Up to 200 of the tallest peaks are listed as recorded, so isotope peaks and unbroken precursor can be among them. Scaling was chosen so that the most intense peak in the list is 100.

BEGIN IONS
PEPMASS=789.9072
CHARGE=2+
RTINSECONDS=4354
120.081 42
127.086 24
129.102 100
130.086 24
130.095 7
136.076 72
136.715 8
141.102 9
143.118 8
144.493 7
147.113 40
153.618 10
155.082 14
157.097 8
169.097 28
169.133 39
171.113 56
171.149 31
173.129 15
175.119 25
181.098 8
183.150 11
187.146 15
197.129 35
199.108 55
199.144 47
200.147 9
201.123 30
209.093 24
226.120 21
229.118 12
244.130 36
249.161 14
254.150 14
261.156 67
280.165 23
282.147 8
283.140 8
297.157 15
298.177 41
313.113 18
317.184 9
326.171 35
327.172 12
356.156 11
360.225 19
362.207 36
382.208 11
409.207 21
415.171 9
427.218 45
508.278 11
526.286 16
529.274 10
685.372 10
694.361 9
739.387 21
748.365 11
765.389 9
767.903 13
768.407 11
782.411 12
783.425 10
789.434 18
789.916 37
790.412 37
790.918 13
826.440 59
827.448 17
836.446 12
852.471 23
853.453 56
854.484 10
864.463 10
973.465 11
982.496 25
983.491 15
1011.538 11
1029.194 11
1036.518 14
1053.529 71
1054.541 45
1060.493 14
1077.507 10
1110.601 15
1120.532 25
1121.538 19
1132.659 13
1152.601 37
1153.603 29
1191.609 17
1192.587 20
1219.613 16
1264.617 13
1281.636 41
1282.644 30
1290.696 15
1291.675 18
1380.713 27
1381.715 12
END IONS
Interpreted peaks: -
What it could be: unidentified
Precursor neutral mass: 1577.800 Da

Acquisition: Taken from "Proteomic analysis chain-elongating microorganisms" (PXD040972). Experimental condition: organism: Clostridium kluyveri-dominated enrichment culture; material: cell pellet; medium: mineral medium. Digestion enzyme: trypsin. Fragmentation by HCD; spectra measured on Q Exactive.